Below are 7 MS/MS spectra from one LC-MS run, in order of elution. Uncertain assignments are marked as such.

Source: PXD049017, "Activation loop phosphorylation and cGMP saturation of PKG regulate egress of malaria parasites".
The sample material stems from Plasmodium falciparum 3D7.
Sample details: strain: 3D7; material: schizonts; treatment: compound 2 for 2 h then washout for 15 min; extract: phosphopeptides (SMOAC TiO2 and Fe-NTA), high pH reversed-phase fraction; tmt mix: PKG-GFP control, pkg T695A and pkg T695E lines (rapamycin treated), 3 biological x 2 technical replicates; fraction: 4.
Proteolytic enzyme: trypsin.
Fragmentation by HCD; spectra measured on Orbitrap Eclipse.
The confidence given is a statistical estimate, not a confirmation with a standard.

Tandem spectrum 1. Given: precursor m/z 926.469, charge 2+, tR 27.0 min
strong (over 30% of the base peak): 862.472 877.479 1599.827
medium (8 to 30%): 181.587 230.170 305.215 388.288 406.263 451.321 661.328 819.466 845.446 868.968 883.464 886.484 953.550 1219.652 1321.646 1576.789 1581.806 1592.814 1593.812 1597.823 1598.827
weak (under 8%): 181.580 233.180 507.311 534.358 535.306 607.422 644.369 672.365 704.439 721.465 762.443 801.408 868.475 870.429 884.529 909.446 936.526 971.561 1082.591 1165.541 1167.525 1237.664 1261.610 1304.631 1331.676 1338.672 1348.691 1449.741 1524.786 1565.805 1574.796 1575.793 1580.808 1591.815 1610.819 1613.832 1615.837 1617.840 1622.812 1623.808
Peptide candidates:
- [TMTpro]-TEHES[Phospho]YNRK[TMTpro] 99%
Protein match: peptidylprolyl isomerase (PF3D7_0812500, Q8IAW1)
Fragment assignments: {"parent-H3PO4²⁺": 877.479, "intact tag": 305.215, "y1": 451.321, "y7-H3PO4": 1219.652, "b1": 406.263, "y5-H3PO4": 953.550, "b2": 535.306, "y4": 884.529, "b4": 801.408, "b3": 672.365, "y6-H3PO4": 1082.591, "y8-H3PO4": 1348.691, "b5-H3PO4": 870.429, "y3-NH3": 704.439, "a3": 644.369, "y2": 607.422, "a2": 507.311, "y3": 721.465}

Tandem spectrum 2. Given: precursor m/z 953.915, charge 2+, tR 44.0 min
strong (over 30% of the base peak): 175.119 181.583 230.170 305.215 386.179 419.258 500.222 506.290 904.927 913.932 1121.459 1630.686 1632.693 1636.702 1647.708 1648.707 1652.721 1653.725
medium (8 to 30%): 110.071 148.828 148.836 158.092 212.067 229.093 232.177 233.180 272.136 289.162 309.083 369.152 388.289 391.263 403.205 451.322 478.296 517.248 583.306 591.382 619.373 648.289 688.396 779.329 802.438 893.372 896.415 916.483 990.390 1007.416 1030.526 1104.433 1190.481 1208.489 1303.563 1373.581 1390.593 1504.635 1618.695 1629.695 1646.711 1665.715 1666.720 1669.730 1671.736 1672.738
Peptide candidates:
- [TMTpro]-NSIS[Phospho]NNNMMNNNR 99%
Protein match: Polyadenylate-binding protein-interacting protein 1, putative (PF3D7_1107300, Q8IIS9)
Fragment assignments: {"parent-H3PO4²⁺": 904.927, "b1": 419.258, "b2": 506.290, "y1": 175.119, "y4-NH3": 500.222, "intact tag": 305.215, "y3-NH3": 386.179, "y9": 1121.459, "y4": 517.248, "b9": 1390.593, "y10-H3PO4": 1190.481, "a2": 478.296, "b4-H3PO4": 688.396, "y2-NH3": 272.136, "y11-H3PO4": 1303.563, "b7-H3PO4": 1030.526, "NN internal": 229.093, "y5": 648.289, "y6": 779.329, "y8-NH3": 990.390, "y8": 1007.416, "y3": 403.205, "y2": 289.162, "a1": 391.263, "y1-NH3": 158.092, "y9-NH3": 1104.433, "y7": 893.372, "b5-H3PO4": 802.438, "b3": 619.373, "b6-H3PO4": 916.483, "b10": 1504.635, "a3": 591.382}

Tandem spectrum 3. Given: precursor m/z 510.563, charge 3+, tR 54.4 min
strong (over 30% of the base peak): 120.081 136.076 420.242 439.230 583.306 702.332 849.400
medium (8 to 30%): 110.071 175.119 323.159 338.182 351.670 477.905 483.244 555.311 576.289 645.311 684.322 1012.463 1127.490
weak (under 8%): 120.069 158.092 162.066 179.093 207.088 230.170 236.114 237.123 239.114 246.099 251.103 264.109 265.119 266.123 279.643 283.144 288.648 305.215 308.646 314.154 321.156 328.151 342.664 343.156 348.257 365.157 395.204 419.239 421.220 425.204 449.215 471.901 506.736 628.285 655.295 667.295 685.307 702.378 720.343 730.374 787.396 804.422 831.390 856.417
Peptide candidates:
- [TMTpro]-DYFGS[Phospho]HTYR 99%
Protein match: 6-phosphogluconate dehydrogenase, decarboxylating (PF3D7_1454700, Q8IKT2)
Fragment assignments: {"b1": 420.242, "immonium F": 120.081, "y6-H3PO4": 702.332, "b2": 583.306, "immonium Y": 136.076, "y3": 439.230, "y7-H3PO4": 849.400, "y1": 175.119, "a2": 555.311, "immonium H": 110.071, "y8-H3PO4": 1012.463, "y2": 338.182, "y5-H3PO4²⁺": 323.159, "parent-H3PO4³⁺": 477.905, "y6-H3PO4²⁺": 351.670, "y5-H3PO4": 645.311, "y4": 576.289, "y7-H3PO4²⁺": 425.204, "TY-CO internal": 237.123, "b5-H3PO4": 856.417, "y4²⁺": 288.648, "y4-H2O²⁺": 279.643, "b3": 730.374, "a3": 702.378, "intact tag": 305.215, "b4": 787.396, "y8-H3PO4²⁺": 506.736, "y1-NH3": 158.092, "y2-NH3": 321.156, "y3-H2O": 421.220, "HT internal": 239.114, "TY internal": 265.119}

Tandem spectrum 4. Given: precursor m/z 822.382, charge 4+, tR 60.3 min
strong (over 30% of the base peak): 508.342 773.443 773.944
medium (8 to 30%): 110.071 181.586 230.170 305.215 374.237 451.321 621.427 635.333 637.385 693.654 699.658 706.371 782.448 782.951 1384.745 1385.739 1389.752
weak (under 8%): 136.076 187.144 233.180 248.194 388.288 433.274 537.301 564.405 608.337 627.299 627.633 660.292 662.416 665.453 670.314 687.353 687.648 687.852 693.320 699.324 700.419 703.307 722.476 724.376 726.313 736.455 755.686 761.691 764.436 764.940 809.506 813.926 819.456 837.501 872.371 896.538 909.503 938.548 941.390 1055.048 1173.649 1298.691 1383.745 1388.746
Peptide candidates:
- [Acetyl]-MQGNRENS[Phospho]K[TMTpro]GS[Phospho]HNEESVSSTLGK[TMTpro] 45%
- [Acetyl]-MQGNRENS[Phospho]K[TMTpro]GSHNEES[Phospho]VSSTLGK[TMTpro] 35%
- [Acetyl]-MQGNRENSK[TMTpro]GS[Phospho]HNEES[Phospho]VSSTLGK[TMTpro] 5%
The peaks do not settle the modification site.
Protein match: nicotinate phosphoribosyltransferase (PF3D7_0629100, C6KTC6)
Fragment assignments (top candidate): {"y2": 508.342, "y1": 451.321, "intact tag": 305.215, "y3": 621.427, "immonium H": 110.071, "y6": 896.538, "y5": 809.506, "y4": 722.476, "b7": 872.371, "b9-H3PO4²⁺+i": 687.852, "b9-H3PO4²⁺": 687.353, "b8-H3PO4": 941.390}

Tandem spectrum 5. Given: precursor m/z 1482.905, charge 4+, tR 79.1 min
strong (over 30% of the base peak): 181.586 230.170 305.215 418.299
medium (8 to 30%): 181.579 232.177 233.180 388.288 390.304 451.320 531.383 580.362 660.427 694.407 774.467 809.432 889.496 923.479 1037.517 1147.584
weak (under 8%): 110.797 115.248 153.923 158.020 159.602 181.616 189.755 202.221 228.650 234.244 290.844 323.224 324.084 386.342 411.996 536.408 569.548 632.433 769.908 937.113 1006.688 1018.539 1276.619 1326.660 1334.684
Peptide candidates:
- [TMTpro]-ILENDEEEAT[Phospho]DDNEEK[TMTpro]NEEEK[TMTpro]NDDNEEEEEYENNDNEK[TMTpro] 70%
- [TMTpro]-ILENDEEEATDDNEEK[TMTpro]NEEEK[TMTpro]NDDNEEEEEY[Phospho]ENNDNEK[TMTpro] 20%
The peaks do not settle the modification site.
Protein match: Kelch domain-containing protein, putative (PF3D7_1468100, Q8IKF6)
Fragment assignments (top candidate): {"b1": 418.299, "intact tag": 305.215, "y1": 451.320, "a1": 390.304, "y3": 694.407, "b5": 889.496, "b2": 531.383, "b3": 660.427, "y2": 580.362, "y6": 1037.517, "y4": 809.432, "y5": 923.479, "b7": 1147.584, "b4": 774.467, "b6": 1018.539, "b8": 1276.619, "a3": 632.433}

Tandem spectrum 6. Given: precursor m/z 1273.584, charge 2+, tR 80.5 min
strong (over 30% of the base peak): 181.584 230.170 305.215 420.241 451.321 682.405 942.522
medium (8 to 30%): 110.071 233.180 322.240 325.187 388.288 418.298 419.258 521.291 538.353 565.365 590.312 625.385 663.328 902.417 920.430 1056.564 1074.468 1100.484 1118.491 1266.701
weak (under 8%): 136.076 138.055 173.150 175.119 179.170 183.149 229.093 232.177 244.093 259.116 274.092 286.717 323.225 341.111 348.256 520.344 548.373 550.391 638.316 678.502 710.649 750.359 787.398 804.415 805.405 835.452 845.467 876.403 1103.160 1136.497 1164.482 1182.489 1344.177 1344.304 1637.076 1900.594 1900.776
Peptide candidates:
- [TMTpro]-DTS[Phospho]TNDM[Oxidation]DPLNPYGSSK[TMTpro] 80%
- [TMTpro]-DTST[Phospho]NDM[Oxidation]DPLNPYGSSK[TMTpro] 20%
The peaks do not settle the modification site.
Protein match: Early transcribed membrane protein 10.2 (PF3D7_1033200, Q8IJ76)
Fragment assignments (top candidate): {"y6": 942.522, "y1": 451.321, "b1": 420.241, "intact tag": 305.215, "y4": 682.405, "y2": 538.353, "y3": 625.385, "y7": 1056.564, "b3-H3PO4": 590.312, "b6-H3PO4": 920.430, "y9": 1266.701, "PLN internal": 325.187, "b2": 521.291, "b8-H3PO4": 1182.489, "immonium Y": 136.076, "y5": 845.467, "b5-H3PO4": 805.405, "y2-H2O": 520.344}

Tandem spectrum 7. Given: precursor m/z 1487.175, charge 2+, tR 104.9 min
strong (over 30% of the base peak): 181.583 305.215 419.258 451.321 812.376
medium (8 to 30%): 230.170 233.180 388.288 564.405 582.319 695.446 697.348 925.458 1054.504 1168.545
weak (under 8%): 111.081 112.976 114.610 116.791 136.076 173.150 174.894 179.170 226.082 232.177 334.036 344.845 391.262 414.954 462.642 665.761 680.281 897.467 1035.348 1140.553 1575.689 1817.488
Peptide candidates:
- [TMTpro]-NYDDIENLGDNNNSS[Phospho]NDMLK[TMTpro] 55%
- [TMTpro]-NYDDIENLGDNNNS[Phospho]SNDMLK[TMTpro] 45%
The peaks do not settle the modification site.
Protein match: protein-serine/threonine phosphatase (PF3D7_1138500, Q8IHY0)
Fragment assignments (top candidate): {"y1": 451.321, "b4": 812.376, "intact tag": 305.215, "b1": 419.258, "b3": 697.348, "b6": 1054.504, "b7": 1168.545, "y3": 695.446, "y2": 564.405, "b5": 925.458, "b2": 582.319, "a1": 391.262, "a5": 897.467, "a7": 1140.553, "immonium Y": 136.076}